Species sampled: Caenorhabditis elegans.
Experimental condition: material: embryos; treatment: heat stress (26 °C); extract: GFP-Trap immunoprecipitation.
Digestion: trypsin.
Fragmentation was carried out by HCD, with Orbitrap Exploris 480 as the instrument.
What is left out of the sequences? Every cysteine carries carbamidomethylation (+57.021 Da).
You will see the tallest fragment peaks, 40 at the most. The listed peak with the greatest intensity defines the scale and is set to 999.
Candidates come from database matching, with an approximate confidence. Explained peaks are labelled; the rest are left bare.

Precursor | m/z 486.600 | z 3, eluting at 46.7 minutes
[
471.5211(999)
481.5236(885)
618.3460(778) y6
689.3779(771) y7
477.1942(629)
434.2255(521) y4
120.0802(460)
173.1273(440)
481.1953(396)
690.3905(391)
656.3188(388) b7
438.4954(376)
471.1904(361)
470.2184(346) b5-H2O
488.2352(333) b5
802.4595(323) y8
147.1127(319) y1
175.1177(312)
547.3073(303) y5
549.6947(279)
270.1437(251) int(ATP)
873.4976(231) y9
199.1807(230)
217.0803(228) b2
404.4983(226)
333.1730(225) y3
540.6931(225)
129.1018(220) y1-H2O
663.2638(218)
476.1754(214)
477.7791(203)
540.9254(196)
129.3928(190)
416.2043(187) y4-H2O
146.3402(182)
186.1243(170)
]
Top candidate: TDVATPALAALTGEK
Conf.: near certain
Monoisotopic mass: 1456.7773 Da; Share of listed intensity explained: 42%; Bonds covered: 10 of 14; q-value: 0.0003; Protein: HMG (hmg-11, G5EEL9)